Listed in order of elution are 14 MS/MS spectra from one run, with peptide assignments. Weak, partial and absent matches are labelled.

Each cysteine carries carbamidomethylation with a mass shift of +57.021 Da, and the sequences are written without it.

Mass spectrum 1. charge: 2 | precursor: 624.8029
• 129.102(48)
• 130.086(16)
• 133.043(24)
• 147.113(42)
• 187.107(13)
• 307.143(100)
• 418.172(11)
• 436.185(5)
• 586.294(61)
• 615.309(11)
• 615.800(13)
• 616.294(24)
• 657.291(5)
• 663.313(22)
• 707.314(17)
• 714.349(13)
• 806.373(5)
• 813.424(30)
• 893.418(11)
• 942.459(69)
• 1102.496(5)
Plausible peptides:
  RNSLN(deam)GAVECK | high, 98%
Mods: deamidation on N5; Source protein: 2,3,4,5-tetrahydropyridine-2,6-dicarboxylate N-succinyltransferase (dapD, Q88MP1); Protein's organism: Pseudomonas putida
Explained peaks: {"y2": 307.143, "b9": 942.459, "b5": 586.294, "y1-H2O": 129.102, "y1": 147.113, "b8": 813.424, "Imm-C(cam)": 133.043, "parent-NH3^2": 616.294, "y6": 663.313, "y1-NH3": 130.086, "b7": 714.349, "parent-H2O^2": 615.800, "y3-H2O": 418.172, "y3": 436.185, "b10": 1102.496}

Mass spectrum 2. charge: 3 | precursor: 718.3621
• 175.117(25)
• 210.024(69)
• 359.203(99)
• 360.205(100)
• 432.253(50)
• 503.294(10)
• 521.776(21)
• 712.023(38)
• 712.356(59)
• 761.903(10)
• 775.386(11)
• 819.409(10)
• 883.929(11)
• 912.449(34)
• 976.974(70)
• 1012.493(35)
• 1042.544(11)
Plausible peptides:
  KAWEDGIVAAQAHGDKQAEK at M+1 | fairly high, 90%
Mods: none; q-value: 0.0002; Source protein: Uncharacterized protein (PP_0064, Q88RR5); Protein's organism: Pseudomonas putida
Explained peaks: {"y18^2": 976.974, "parent-NH3^3": 712.356, "parent-H2O^3": 712.023, "y19^2": 1012.493, "y8": 912.449, "y7": 775.386, "y17^2": 883.929, "y16^2": 819.409, "y15^2": 761.903}

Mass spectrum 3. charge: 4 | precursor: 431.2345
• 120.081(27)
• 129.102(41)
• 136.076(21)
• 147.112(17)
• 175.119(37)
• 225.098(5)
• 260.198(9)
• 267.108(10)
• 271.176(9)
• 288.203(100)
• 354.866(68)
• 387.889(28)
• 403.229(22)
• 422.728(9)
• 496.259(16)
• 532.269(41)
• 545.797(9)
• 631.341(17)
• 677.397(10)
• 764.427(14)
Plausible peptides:
  HEVVHNKFVVEDLR at M+1 | high, 99%
Mods: none; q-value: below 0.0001; Source protein: 4-hydroxy-3-methylbut-2-enyl diphosphate reductase (ispH, Q88Q89); Protein's organism: Pseudomonas putida
Explained peaks: {"y2": 288.203, "y4": 532.269, "y1": 175.119, "Imm-F": 120.081, "y3": 403.229, "y5": 631.341, "b8^2": 496.259, "b2": 267.108, "b9^2": 545.797, "y2-NH3": 271.176, "b7^2": 422.728}

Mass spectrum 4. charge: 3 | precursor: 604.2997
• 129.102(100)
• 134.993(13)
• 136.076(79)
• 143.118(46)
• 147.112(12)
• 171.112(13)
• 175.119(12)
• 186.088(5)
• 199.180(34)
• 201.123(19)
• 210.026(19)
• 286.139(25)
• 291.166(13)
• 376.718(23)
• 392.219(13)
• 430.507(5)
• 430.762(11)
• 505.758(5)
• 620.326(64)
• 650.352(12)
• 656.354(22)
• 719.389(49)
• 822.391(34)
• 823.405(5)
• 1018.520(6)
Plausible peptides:
  GIYCANLGGGQVDITSGK at M+1 | fairly high, 90%
Mods: only the fixed ones; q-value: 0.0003; Source protein: Protease involved in Microcin B17 maturation and in sensitivity to the DNA gyrase inhibitor LetD (tldD, Q88PB0); Protein's organism: Pseudomonas putida
Explained peaks: {"y1-H2O": 129.102, "Imm-Y": 136.076, "y6": 620.326, "y7": 719.389, "a2": 143.118, "y3": 291.166, "y4": 392.219, "b2": 171.112, "y1": 147.112, "y11": 1018.520, "internal-AN": 186.088}

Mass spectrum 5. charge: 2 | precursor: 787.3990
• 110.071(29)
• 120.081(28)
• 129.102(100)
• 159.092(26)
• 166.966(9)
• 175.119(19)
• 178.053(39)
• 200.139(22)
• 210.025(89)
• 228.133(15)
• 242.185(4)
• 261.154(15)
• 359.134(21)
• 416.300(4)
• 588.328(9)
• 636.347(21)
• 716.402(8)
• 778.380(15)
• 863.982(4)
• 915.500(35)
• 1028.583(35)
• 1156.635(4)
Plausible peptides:
  WDGWLQAQGDKIR at M+1 | high, 99%
Mods: none; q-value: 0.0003; Source protein: Glutathione S-transferase family protein (PP_0335, Q88QZ9); Protein's organism: Pseudomonas putida
Explained peaks: {"y9": 1028.583, "y8": 915.500, "Imm-W": 159.092, "b3": 359.134, "y11^2": 636.347, "y1": 175.119, "parent-NH3^2": 778.380, "y6": 716.402, "y3": 416.300}

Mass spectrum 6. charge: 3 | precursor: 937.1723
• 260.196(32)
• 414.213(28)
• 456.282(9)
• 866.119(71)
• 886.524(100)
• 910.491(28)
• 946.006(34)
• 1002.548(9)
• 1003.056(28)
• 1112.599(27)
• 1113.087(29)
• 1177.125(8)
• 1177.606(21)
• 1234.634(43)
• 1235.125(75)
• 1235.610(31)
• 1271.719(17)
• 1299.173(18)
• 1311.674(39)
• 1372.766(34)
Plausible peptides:
  VLKDEGYIAGYQVTGEAKPSLSIELK at M+1 | low, 60%
  VLKDEGYIAGYQVTADAKPSLSIELK at M+1 | very low, 30%
Another sequence also explains some of the peaks.
Explained peaks, assuming the first: {"y8": 886.524, "y24^3": 866.119, "y23^2": 1234.634, "y18^2": 946.006, "y13": 1372.766, "y2": 260.196, "y19^2 isotope": 1003.056, "y17^2": 910.491, "y21^2": 1112.599, "y12": 1271.719, "y19^2": 1002.548, "b4": 456.282, "y22^2": 1177.125}

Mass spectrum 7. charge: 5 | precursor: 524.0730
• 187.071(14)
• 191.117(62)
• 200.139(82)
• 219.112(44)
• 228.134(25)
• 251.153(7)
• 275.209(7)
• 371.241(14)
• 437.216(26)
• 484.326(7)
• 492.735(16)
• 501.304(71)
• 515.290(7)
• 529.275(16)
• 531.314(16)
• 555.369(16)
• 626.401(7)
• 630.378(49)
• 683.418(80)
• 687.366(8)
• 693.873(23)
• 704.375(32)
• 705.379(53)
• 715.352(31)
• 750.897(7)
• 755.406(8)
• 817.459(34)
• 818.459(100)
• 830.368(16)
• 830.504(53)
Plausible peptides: no reliable match

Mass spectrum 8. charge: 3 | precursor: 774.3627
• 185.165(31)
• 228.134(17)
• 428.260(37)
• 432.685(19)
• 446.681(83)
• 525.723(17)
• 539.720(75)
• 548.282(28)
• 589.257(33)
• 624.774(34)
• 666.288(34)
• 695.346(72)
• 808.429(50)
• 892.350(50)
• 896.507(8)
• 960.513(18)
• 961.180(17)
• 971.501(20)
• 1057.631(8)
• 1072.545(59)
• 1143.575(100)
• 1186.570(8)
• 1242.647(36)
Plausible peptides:
  ADEHSGSAHWVATYLFSQTGR at M+1 | fairly high, 90%
Mods: none; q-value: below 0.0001; Source protein: SnoaL-like domain-containing protein (PP_0971, Q88P82); Protein's organism: Pseudomonas putida
Explained peaks: {"y10": 1143.575, "b9^2": 446.681, "b10^2": 539.720, "y6": 695.346, "y9": 1072.545, "y7": 808.429, "b9": 892.350, "y11": 1242.647, "b13-H2O^2": 666.288, "b12^2": 624.774, "b11^2": 589.257, "y5": 548.282, "y8": 971.501}

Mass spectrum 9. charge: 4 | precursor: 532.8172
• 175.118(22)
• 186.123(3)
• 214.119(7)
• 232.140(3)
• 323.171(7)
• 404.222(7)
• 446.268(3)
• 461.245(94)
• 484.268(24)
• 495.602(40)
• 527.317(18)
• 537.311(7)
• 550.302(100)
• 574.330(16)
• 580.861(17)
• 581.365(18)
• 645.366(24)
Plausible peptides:
  KKIALVNVFFPPQAIGGATR at M+1 | fairly high, 90%
Mods: none; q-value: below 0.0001; Source protein: Glycosyl transferase (PP_1786, Q88LZ0); Protein's organism: Pseudomonas putida
Explained peaks: {"y5": 461.245, "y7": 645.366, "y10^2": 484.268, "y1": 175.118, "b10^2 isotope": 581.365, "b10^2": 580.861, "y6": 574.330, "internal-PPQ": 323.171, "internal-VN": 214.119, "y4": 404.222, "internal-VN-CO": 186.123}

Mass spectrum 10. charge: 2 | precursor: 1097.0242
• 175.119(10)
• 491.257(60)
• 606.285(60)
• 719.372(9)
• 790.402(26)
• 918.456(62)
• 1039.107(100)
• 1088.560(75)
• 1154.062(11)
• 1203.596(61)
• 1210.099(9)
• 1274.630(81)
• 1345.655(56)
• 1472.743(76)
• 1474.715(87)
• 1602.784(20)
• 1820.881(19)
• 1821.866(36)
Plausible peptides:
  GLEASMQEAADGIQALDTQSR at M+2 | high, 99%
Mods: none; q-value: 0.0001; Source protein: Methyl-accepting chemotaxis transducer/sensory box protein (PP_0779, Q88PR9); Protein's organism: Pseudomonas putida
Explained peaks: {"y14": 1474.715, "y12": 1274.630, "y10": 1088.560, "y8": 918.456, "y11": 1203.596, "y4": 491.257, "y5": 606.285, "y13": 1345.655, "y7": 790.402, "y15": 1602.784, "y1": 175.119, "y6": 719.372}

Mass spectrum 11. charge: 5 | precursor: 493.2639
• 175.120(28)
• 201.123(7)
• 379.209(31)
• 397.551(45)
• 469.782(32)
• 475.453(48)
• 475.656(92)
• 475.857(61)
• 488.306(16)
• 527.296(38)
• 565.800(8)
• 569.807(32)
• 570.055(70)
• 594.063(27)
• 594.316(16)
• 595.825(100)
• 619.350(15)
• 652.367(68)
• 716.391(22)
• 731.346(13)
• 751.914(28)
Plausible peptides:
  SPNRFELNAQIHDFLAYLRR at M+2 | fairly high, 85%
  another sequence or form | very low, 15%
Mods: none; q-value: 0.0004; Source protein: Uncharacterized protein (PP_0695, Q88Q03); Protein's organism: Pseudomonas putida
Explained peaks: {"y9^2": 595.825, "y19^5 isotope": 475.656, "y10^2": 652.367, "y19^5 2nd isotope": 475.857, "y19^5": 475.453, "y9^3": 397.551, "y8^2": 527.296, "y7^2": 469.782, "internal-QIH": 379.209, "y1": 175.120, "y12^2": 751.914, "y11^2": 716.391, "b6": 731.346}

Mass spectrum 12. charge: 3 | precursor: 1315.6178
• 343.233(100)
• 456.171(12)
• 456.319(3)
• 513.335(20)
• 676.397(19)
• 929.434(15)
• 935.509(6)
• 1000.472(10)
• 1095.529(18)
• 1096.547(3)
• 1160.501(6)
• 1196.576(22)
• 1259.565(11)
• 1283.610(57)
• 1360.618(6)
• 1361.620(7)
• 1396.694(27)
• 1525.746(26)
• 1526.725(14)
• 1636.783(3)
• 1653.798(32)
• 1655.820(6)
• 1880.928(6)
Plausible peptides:
  LNFPDQDVACVTGEGSIQMNIQELSTCMQYGLPVK at M+2 | fairly high, 95%
Mods: only the fixed ones; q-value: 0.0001; Source protein: Acetolactate synthase (ilvI, Q88DY8); Protein's organism: Pseudomonas putida
Explained peaks: {"y3": 343.233, "y11": 1283.610, "y14": 1653.798, "y12": 1396.694, "y13": 1525.746, "y10": 1196.576, "y5": 513.335, "y6": 676.397, "y9": 1095.529, "b8": 929.434, "internal-PDQD": 456.171, "b11": 1259.565, "b9": 1000.472, "b12 isotope": 1361.620, "y16": 1880.928, "y8": 935.509, "b10": 1160.501, "b12": 1360.618, "y4": 456.319, "y14-NH3": 1636.783}

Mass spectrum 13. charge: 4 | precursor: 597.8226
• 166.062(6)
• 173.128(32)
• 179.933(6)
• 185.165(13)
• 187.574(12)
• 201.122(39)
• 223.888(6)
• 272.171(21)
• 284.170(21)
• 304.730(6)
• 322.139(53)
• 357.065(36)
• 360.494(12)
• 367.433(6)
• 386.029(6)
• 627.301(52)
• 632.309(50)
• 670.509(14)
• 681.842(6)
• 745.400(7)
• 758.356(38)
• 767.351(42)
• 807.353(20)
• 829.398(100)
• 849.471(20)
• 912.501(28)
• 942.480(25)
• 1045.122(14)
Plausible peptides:
  LKVEEIEALVTGYIAMNTQHK at M+1 | fairly high, 90%
Mods: none; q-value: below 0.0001; Source protein: Dipeptide ABC transporter-periplasmic binding protein (dppA-I, Q88PG8); Protein's organism: Pseudomonas putida
Explained peaks: {"y7": 829.398, "internal-TGY": 322.139, "y11^2": 632.309, "y6": 758.356, "b8": 912.501, "y8": 942.480, "y2": 284.170, "y12^2": 681.842}

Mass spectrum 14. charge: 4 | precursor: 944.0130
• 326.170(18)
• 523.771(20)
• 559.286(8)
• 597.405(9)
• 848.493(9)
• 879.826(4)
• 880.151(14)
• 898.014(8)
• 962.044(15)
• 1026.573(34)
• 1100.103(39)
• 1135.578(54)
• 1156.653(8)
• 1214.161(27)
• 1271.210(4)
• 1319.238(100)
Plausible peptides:
  VEVRPNGPQSAPIDLFEQVDELRQSGLSLPLLVR at M+1 | fairly high, 85%
  another sequence or form | very low, 15%
Mods: none; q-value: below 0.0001; Source protein: Biosynthetic arginine decarboxylase (speA, Q88QC7); Protein's organism: Pseudomonas putida
Explained peaks: {"y23^2": 1319.238, "b11": 1135.578, "y19^2": 1100.103, "y18^2": 1026.573, "y21^2": 1214.161, "b10-H2O^2": 523.771, "internal-PID": 326.170, "y17^2": 962.044, "y5": 597.405, "y15^2": 848.493, "y16^2": 898.014, "y20^2": 1156.653, "b11-H2O^2": 559.286, "y23^3": 879.826}

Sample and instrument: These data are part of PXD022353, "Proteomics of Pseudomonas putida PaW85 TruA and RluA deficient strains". This sample is of Pseudomonas putida KT2440 origin. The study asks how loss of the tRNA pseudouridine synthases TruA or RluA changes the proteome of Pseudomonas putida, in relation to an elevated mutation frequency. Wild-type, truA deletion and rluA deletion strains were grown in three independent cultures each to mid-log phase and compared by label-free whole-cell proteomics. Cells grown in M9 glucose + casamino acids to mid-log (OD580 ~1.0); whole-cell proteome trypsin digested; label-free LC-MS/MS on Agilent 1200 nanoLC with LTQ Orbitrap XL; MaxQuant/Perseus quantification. Sample conditions: strain: PaW85 (KT2440 isogenic); material: whole cells; genotype: rluA deletion; medium: M9 glucose + casamino acids; time: mid-log phase. The protease used was trypsin. The measurements were made on LTQ Orbitrap XL.